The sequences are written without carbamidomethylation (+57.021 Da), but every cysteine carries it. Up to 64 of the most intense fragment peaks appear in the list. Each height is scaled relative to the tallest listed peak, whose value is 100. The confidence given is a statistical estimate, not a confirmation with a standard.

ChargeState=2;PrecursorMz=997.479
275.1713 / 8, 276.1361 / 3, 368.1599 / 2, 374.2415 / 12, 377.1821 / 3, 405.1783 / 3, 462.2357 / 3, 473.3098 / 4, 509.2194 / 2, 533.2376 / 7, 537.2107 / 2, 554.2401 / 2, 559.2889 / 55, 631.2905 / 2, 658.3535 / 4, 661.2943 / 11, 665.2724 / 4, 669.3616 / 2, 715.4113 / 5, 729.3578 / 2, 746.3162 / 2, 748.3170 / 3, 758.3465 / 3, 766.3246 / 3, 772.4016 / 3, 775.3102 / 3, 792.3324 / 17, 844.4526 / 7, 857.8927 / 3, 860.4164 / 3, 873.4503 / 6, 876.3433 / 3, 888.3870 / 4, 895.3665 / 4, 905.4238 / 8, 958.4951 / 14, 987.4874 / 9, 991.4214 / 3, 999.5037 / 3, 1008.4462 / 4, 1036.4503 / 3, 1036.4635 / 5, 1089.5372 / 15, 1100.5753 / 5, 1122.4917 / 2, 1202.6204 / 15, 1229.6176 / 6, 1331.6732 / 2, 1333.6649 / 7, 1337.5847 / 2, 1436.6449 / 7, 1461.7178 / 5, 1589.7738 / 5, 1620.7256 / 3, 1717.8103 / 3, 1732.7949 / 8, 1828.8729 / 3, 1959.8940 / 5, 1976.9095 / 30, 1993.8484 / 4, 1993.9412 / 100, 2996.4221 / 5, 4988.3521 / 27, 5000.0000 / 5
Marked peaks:
275.1713	y(3)
276.1361	b(2)
374.2415	y(4)
377.1821	a(3)
405.1783	b(3)
473.3098	y(5)
533.2376	b(4)
661.2943	b(5)
715.4113	y(7)
775.3102	b(6)-NH3
792.3324	b(6)
844.4526	y(8)
888.3870	b(7)-NH3
905.4238	b(7)
958.4951	y(9)
1036.4635	b(8)
1089.5372	y(10)
1202.6204	y(11)
1333.6649	y(12)
1461.7178	y(13)
1589.7738	y(14)
1620.7256	b(13)
1828.8729	y(16)-H2O
1993.9412	parent
Call: FQEQQMLMNENQVVAGK 0.99
PTMs: none
Formula: C84H136N24O28S2
Share of listed intensity explained: 52%
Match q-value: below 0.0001
Residues whose order the peaks leave open: F1-Q2, N11-Q12, A15-K17

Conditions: The sample analysed here came from Adineta vaga. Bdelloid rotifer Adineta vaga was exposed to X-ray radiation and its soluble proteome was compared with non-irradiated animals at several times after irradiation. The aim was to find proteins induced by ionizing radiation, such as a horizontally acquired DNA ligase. Sample conditions: material: whole animal soluble protein extract. The peptides come from proteins digested with trypsin. Instrument: timsTOF Pro.